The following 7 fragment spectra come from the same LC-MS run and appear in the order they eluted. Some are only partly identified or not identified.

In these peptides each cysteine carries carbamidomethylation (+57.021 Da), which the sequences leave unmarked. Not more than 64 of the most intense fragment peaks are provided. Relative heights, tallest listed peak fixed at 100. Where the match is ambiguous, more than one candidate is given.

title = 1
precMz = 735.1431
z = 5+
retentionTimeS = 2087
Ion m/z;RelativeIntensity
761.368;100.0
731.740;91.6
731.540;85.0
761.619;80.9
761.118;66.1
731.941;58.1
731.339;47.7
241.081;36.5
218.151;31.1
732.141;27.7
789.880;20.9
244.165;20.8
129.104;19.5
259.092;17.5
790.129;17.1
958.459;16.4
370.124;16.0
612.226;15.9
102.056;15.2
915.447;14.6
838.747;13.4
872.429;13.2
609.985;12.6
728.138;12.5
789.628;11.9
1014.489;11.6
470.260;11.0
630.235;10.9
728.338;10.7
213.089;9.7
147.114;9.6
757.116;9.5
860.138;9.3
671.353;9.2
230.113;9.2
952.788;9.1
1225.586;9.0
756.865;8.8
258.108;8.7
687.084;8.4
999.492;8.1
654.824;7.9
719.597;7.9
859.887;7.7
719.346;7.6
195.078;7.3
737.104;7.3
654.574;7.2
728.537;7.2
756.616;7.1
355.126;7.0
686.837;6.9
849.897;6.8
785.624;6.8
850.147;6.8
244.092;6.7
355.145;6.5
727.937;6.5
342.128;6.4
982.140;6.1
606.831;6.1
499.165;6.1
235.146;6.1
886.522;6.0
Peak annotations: y1+ +K (147.11), y2+ +A (218.15), y11++ (606.83), y12++ +E (671.35), y16+++ (609.99), y22+++ (838.75), y23+++ +T (872.43), y24+++ +E (915.45), y25+++ +E (958.46), y26+++ +A (982.14), y27+++ +P (1014.49), b2+ +QE (258.11), b5+ +EEN (630.24), y1-H2O+ (129.10), b2-NH3+ (241.08), b3-NH3+ (370.12), b4-NH3+ (499.17), b5-H2O+ (612.23), a2+ (230.11), parent-H2O^5 (731.34), parent-NH3^5 (731.54), E immonium (102.06), parent-NH3^5 iso1 (731.74), parent-NH3^5 iso2 (731.94), parent-NH3^5 iso3 (732.14)
Assignment: QEEENPAEETGEEKQDTQEKEGILPERAEEAK via the M+1 peak (90%)

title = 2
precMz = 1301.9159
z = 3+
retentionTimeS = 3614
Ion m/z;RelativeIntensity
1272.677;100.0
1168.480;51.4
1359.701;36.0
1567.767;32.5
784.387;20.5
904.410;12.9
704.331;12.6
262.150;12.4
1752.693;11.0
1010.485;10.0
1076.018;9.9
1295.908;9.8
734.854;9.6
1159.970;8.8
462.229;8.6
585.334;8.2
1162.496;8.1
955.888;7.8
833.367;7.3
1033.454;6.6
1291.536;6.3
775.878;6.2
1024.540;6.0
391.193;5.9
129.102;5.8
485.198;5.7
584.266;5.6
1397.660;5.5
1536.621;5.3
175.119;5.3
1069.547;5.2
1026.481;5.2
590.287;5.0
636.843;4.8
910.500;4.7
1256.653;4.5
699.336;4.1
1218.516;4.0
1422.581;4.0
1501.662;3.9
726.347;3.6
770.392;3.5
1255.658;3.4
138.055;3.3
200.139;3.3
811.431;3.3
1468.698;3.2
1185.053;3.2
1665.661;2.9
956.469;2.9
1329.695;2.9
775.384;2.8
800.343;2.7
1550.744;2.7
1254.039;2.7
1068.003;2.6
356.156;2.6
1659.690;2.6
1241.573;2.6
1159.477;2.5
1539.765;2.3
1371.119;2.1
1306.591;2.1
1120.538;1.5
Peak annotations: y1+ +R (175.12), y2+ +S (262.15), y3+ +E (391.19), y4+ +A (462.23), y5+ +Q (590.29), y6+ +N (704.33), y7+ +E (833.37), y8+ +A (904.41), y9+ +E (1033.45), y10+ +E (1162.50), y11+ +E (1291.54), y12+ +M (1422.58), y13+ +N (1536.62), y14+ +E (1665.66), y15+ +S (1752.69), y21++ (1168.48), y32++ (1659.69), b2+ +KA (200.14), b5+ +KQE (585.33), b7+ +PE (811.43), b8+ +V (910.50), b9+ +N (1024.54), b14+ (1397.66), b14++ (699.34), b15+ +A (1468.70), b15++ (734.85), b16+ +V (1567.77), b16++ (784.39), b21++ (1026.48), b22++ +V (1076.02), b26++ (1306.59), b27++ +E (1371.12), y21-H2O++ (1159.48), y21-NH3++ (1159.97), b15-NH3++ (726.35), b16-NH3+ (1550.74), b16-H2O++ (775.38), b16-NH3++ (775.88), a16+ (1539.77), parent-NH3+++ (1295.91), int PSGN (356.16), int PSGNE (485.20), int PSGNEV (584.27)
Assignment: KAKQEPEVNGGSGDAVPSGNEVSENMEEEAENQAESR via the M+1 peak (90%)

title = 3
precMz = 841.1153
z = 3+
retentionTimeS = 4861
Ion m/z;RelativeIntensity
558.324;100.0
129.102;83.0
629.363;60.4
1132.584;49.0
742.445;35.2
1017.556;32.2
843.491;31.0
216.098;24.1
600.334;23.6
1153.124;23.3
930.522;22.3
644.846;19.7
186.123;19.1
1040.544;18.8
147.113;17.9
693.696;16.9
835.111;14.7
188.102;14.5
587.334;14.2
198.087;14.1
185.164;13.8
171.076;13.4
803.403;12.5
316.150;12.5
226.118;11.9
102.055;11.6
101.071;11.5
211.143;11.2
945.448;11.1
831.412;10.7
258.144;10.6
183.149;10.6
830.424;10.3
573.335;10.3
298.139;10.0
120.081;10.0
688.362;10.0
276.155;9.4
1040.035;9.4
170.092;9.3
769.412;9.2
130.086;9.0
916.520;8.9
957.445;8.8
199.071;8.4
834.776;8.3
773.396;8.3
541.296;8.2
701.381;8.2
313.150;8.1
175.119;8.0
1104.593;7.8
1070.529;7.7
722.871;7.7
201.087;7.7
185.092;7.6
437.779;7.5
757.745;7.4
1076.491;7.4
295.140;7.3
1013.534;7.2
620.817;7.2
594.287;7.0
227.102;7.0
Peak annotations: y1+ +K (147.11), y5+ (558.32), y6+ +A (629.36), y7+ +L (742.45), y8+ +T (843.49), y9+ +S (930.52), y10+ +S (1017.56), y11+ +D (1132.58), y23++ (1104.59), y24++ +P (1153.12), b2+ +QS (216.10), b3+ +P (313.15), y1-H2O+ (129.10), y1-NH3+ (130.09), y5-NH3+ (541.30), b2-H2O+ (198.09), b2-NH3+ (199.07), b3-H2O+ (295.14), b9-NH3+ (803.40), b11-NH3+ (1013.53), b18-H2O++ (830.42), a1+ (101.07), a2+ (188.10), parent-H2O+++ (834.78), parent-NH3+++ (835.11), int PL-CO (183.15), int SP (185.09), int GK (186.12), int PL (211.14), int SGI (258.14), int IDS-H2O (298.14), int IDS (316.15)
Assignment: QSPPGPGKAPLTSGIDSSTLAPSNLK via the M+1 peak (90%)

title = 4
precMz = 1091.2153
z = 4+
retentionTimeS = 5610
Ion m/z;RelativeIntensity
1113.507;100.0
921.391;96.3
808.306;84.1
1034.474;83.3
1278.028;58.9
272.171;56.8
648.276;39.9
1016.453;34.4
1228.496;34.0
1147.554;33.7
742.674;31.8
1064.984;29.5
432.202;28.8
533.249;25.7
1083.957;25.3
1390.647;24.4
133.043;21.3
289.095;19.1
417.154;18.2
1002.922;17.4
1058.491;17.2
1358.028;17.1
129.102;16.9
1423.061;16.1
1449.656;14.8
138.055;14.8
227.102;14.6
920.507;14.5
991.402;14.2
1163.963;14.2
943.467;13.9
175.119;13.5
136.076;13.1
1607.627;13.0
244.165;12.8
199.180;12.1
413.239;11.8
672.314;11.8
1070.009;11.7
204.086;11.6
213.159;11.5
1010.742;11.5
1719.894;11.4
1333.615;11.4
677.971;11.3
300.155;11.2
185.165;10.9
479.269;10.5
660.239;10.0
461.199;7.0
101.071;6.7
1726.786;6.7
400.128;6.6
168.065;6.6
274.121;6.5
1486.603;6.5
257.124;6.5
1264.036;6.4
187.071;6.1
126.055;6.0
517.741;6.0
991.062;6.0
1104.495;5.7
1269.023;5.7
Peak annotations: y1+ +R (175.12), y2+ +P (272.17), y3+ +C (432.20), y4+ +T (533.25), y5+ +D (648.28), y6+ +C (808.31), y7+ +L (921.39), y7++ (461.20), y8+ +I (1034.47), y8++ (517.74), y9+ +I (1147.55), y11+ +GE (1333.62), y12+ +G (1390.65), b6+ (672.31), b9+ +TAV (943.47), b10+ +D (1058.49), b19++ (1083.96), b20++ +C (1163.96), b21++ +E (1228.50), b22++ +V (1278.03), b25+++ +CQQ (991.06), b22-H2O++ (1269.02), int GE (187.07), int QQ (257.12), int LC (274.12), int CQ (289.10), int GEI (300.16), int GEII (413.24), int CQQ (417.15), Q immonium (101.07), C(cam) immonium (133.04), Y immonium (136.08), b25+++ iso1 (991.40)
Assignment: KGEEEVTAVDGYETDHQDYCEVCQQGGEIILCDTCPR via the M+1 peak (90%)

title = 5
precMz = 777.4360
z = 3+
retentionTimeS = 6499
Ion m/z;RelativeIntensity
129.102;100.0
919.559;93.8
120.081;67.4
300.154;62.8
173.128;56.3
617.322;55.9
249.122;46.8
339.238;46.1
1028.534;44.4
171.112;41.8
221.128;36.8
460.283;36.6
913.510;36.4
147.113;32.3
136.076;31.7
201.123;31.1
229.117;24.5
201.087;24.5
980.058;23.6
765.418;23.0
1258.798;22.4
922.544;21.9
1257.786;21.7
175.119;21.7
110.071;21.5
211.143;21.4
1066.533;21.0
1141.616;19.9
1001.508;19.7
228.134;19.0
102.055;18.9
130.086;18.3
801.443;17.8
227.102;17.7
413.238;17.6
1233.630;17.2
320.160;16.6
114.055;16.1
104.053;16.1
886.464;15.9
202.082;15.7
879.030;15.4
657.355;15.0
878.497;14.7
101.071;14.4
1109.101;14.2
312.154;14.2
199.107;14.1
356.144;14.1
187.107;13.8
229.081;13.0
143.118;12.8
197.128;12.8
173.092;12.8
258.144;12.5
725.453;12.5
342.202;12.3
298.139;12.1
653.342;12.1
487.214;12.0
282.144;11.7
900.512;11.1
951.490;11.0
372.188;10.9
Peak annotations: y1+ +K (147.11), y7+ (725.45), y9+ +PP (919.56), y9++ (460.28), y12+ +PLK (1257.79), y17++ (879.03), y18++ +S (922.54), y19++ +N(deam) (980.06), y22++ +GSN (1109.10), b2+ +IG (171.11), b3+ +S (258.14), b4+ +N (372.19), b5+ +N(deam) (487.21), y1-H2O+ (129.10), y1-NH3+ (130.09), y2-NH3+ (187.11), y4-NH3++ (201.12), a2+ (143.12), int TTP-H2O (282.14), int TTP (300.15), int PLK (339.24), y12+ iso1 (1258.80)
Assignment: IGSNN(deam)STTPTVPLKPPPPLTLGK (90%)

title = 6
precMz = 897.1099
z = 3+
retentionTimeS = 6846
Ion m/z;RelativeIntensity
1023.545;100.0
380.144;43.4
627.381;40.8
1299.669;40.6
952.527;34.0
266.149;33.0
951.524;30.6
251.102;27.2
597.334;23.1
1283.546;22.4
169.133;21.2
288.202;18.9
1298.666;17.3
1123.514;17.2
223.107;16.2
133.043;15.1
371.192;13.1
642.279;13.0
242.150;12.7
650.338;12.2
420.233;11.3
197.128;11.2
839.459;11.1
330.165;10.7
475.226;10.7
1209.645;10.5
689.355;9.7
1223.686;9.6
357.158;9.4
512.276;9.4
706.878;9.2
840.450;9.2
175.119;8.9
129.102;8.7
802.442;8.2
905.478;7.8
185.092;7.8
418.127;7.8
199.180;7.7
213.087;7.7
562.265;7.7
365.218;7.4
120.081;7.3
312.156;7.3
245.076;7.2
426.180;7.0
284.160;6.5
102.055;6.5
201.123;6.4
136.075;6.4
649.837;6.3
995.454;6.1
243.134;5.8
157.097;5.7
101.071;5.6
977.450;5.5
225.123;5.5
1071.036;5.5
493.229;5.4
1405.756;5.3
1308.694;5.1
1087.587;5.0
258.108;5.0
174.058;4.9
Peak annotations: y1+ +R (175.12), y2+ +L (288.20), y5+ +PEL (627.38), y7+ +PD (839.46), y7++ (420.23), y9+ +PS (1023.55), y9++ (512.28), y11+ +SV (1209.65), y13+ +PV (1405.76), b9+ (995.45), b10+ +Q (1123.51), b10++ (562.27), b11+ +C (1283.55), b11++ (642.28), b9-H2O+ (977.45), a2+ (201.12), int PVS-H2O (266.15), int PVS (284.16), int CPV (357.16), int PVSS (371.19), Q immonium (101.07), E immonium (102.06), C(cam) immonium (133.04)
Assignment: DLCHPVSSVQCPVSVPSPDPELLR via the M+1 peak (90%)

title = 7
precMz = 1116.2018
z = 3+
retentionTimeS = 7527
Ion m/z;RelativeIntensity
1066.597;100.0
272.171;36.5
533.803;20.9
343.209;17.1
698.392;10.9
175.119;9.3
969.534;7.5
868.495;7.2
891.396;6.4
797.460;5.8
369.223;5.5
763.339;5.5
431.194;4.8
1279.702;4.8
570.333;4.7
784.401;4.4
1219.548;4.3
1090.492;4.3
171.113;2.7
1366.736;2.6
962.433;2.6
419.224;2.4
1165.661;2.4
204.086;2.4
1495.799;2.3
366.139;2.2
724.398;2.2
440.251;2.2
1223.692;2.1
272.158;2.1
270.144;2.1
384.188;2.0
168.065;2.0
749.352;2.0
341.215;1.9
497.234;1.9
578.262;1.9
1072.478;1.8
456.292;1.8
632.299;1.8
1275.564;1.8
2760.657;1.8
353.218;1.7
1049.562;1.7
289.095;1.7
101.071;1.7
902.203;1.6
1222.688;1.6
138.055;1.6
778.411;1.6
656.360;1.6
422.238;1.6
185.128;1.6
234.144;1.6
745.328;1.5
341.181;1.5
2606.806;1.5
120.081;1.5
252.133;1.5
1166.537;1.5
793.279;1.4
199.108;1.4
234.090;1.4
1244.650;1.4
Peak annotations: y1+ +R (175.12), y2+ +P (272.17), y3+ +A (343.21), y4+ +L (456.29), y5+ +N (570.33), y6+ +Q (698.39), y7+ +V (797.46), y8+ +A (868.50), y9+ +T (969.53), y10+ +P (1066.60), y10++ (533.80), y11+ +V (1165.66), y12+ +G (1222.69), y13+ +G (1279.70), y14+ +S (1366.74), b2+ +LA (185.13), b4+ +MD (431.19), b5+ +F (578.26), b8+ +GGA (763.34), b10+ +GA (891.40), b11+ +A (962.43), b12+ +Q (1090.49), b14+ +QG (1275.56), y6-NH3++ (341.18), y10-NH3+ (1049.56), b8-H2O+ (745.33), b12-H2O+ (1072.48), int GL (171.11), int PT (199.11), int PTA-H2O (252.13), int PTA (270.14), int GLT (272.16), int CQ (289.10), Q immonium (101.07), F immonium (120.08), y12+ iso1 (1223.69)
Assignment: LAMDFGGAGAAQQGLTDSCQSGGVPTAVQNLAPR via the M+1 peak (70%); LAMDFGGAGAAQQGLTDSCQ(deam)SGGVPTAVQNLAPR (10%); LAMDFGGAGAAQQ(deam)GLTDSCQSGGVPTAVQNLAPR (5%)

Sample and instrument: The analysed material came from Homo sapiens. Conditions of this sample: method: strong cation exchange fractionation; extract: strong cation exchange peptide fraction; fraction: SCX fraction 4. Digest: trypsin. Fragmentation was done with HCD.